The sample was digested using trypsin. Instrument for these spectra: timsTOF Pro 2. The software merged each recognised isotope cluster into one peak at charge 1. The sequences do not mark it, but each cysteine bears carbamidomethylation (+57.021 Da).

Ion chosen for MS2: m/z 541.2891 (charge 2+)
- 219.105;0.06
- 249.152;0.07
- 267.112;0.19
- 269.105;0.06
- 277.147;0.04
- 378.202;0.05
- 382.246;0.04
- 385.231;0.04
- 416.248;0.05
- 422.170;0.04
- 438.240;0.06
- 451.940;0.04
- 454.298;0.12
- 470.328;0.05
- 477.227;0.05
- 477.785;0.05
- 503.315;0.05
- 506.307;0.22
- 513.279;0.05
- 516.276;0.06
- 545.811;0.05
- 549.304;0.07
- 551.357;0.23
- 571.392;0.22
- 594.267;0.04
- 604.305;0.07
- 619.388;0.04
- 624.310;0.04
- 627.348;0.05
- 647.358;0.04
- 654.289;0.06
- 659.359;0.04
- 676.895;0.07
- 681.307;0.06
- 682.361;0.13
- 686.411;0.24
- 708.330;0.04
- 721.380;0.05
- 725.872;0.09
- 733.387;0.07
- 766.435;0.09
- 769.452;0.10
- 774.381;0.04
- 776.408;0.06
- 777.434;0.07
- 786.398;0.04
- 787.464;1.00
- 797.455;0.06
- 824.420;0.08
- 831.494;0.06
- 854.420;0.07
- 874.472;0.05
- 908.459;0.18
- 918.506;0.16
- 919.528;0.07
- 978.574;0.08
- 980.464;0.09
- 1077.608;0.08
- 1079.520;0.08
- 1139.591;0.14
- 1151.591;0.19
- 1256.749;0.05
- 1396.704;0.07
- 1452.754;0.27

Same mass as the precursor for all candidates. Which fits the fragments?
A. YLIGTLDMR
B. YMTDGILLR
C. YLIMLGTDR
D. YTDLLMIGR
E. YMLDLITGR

Answer: B

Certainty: 99%
Fragment assignments: 787.464 -> y7 | 686.411 -> y6 | 571.392 -> y5 | 267.112 -> a2 | 918.506 -> y8 | 769.452 -> y7-H2O | 385.231 -> y7-H2O++